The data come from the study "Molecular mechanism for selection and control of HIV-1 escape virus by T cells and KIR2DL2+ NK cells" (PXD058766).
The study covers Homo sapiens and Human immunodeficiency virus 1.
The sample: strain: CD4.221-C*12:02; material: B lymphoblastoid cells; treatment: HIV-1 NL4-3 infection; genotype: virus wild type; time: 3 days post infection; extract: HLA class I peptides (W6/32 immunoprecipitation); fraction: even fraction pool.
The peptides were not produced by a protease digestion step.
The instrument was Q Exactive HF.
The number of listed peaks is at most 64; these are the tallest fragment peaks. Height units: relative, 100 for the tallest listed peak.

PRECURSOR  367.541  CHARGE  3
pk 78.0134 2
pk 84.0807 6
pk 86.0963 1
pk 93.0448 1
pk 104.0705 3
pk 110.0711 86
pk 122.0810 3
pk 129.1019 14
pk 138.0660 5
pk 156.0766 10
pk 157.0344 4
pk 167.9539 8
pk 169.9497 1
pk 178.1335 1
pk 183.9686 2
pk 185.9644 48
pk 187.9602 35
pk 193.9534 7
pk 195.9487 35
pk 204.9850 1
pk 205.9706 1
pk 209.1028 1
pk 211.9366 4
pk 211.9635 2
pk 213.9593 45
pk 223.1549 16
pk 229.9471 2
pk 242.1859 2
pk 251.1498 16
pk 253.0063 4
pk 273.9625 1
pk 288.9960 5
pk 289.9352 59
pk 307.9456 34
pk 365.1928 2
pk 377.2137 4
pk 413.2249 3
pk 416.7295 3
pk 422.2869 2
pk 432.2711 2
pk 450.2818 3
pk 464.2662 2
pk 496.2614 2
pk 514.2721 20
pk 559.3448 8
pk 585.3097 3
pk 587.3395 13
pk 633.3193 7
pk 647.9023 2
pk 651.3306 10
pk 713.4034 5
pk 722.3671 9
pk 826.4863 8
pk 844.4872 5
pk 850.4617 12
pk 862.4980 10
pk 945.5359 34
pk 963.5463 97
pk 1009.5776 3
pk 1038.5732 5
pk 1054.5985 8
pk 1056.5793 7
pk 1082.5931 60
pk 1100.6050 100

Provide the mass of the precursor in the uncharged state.
The neutral mass is 1099.601 Da, from (m/z − 1.00728) × 3.

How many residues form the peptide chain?
It contains 9 residues.

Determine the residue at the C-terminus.
Histidine (H).

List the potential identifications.
HLKAHTRTH, high, 99%

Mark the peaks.
84.0807 immonium K-NH3; 86.0963 immonium L/I; 110.0711 immonium H; 138.0660 y1-H2O; 156.0766 y1; 223.1549 a2; 251.1498 b2; 413.2249 y3; 416.7295 y7-H2O^2; 422.2869 a4; 432.2711 b4-H2O; 450.2818 b4; 464.2662 b8-H2O^2; 496.2614 y4-H2O; 514.2721 y4; 559.3448 a5; 587.3395 b5; 633.3193 y5-H2O; 651.3306 y5; 722.3671 y6; 844.4872 b7; 850.4617 y7; 945.5359 b8; 963.5463 y8; 1100.6050 precursor

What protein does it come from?
Krueppel-like factor 10 (KLF10, Q13118, Homo sapiens), residues 385 to 393.

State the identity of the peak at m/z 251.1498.
That's b2 at m/z 251.1498, in other words the first 2 residues (HL), charge 1+.